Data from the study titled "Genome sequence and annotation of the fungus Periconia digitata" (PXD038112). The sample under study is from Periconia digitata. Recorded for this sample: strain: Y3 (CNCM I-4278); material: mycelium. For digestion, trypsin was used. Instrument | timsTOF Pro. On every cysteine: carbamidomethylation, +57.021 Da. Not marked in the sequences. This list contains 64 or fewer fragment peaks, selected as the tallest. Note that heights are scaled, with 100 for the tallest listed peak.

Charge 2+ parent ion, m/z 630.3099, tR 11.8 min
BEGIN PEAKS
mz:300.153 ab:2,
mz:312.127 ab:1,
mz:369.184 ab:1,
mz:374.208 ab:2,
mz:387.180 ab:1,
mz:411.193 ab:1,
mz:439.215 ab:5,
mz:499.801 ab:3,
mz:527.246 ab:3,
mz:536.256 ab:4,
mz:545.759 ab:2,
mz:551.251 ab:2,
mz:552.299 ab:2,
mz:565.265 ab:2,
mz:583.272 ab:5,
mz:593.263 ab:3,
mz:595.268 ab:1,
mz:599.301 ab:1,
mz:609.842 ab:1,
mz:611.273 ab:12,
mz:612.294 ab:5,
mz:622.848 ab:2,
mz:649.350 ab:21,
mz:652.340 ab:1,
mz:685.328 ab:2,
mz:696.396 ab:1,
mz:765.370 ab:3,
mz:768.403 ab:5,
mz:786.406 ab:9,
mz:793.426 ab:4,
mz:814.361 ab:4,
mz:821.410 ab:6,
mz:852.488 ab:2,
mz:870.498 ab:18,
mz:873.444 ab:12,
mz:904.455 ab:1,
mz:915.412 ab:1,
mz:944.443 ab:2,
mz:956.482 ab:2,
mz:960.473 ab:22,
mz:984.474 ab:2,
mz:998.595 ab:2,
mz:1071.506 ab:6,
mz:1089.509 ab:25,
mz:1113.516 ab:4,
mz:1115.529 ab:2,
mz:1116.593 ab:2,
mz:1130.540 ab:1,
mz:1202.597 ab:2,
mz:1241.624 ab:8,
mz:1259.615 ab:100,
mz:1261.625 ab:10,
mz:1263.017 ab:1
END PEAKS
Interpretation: GLESSHPLYEK - secure
Chemical formula: C56H86N14O19
Precursor error: -11.2 ppm
Share of listed intensity explained: 72%
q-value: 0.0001
Source protein: Mannitol-1-phosphate 5-dehydrogenase (PDIGIT_LOCUS10693, A0A9W4XR37)
Species: Periconia digitata
Precursor neutral mass: 1258.605 Da
Stretches of unproven order: none
Peak annotations: 1259.615: p, 1089.509: y9, 960.473: y8, 649.350: y5, 873.444: y7, 611.273: b6, 786.406: y6, 821.410: b8, 1071.506: y9-H2O, 768.403: y6-H2O, 439.215: y3, 536.256: y9-H2O^2+, 1113.516: b10, 593.263: b6-H2O, 984.474: b9, 1202.597: y10, 300.153: b3, 956.482: a9, 552.299: y4, 312.127: int. SSH, 387.180: b4